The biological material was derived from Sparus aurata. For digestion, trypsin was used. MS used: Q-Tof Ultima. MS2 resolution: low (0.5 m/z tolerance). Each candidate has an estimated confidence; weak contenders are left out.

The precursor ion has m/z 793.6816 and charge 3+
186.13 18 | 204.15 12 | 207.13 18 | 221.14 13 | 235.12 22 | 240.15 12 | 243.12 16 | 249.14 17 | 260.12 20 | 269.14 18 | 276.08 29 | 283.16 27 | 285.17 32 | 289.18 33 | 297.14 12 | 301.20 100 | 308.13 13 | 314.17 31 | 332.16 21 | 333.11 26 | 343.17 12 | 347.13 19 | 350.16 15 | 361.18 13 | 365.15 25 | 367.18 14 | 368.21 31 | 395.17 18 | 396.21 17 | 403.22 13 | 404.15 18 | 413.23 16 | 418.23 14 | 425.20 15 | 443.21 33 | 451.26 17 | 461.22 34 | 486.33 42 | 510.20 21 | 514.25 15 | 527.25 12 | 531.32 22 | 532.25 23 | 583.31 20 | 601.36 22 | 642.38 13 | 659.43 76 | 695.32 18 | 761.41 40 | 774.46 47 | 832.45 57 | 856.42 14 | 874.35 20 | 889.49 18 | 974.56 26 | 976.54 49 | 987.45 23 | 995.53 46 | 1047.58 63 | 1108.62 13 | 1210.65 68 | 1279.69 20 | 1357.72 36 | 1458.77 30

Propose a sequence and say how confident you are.
FSDC(cam)C(cam)FGLLGNLYAC(cam)DGKPGK [almost certain]

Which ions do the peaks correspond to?
- 186.13: y2-H2O
- 204.15: y2
- 207.13: a2
- 235.12: b2
- 283.16: y3-H2O
- 301.20: y3
- 332.16: b3-H2O
- 350.16: b3
- 486.33: y5
- 510.20: b4
- 583.31: y6-H2O
- 601.36: y6
- 761.41: y7
- 774.46: b13++
- 832.45: y8
- 856.42: b7-H2O
- 874.35: b7
- 987.45: b8
- 995.53: y9
- 1108.62: y10
- 1279.69: y12

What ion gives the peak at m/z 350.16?
It is b3 at m/z 350.16: the first 3 residues (FSD), charge 1+.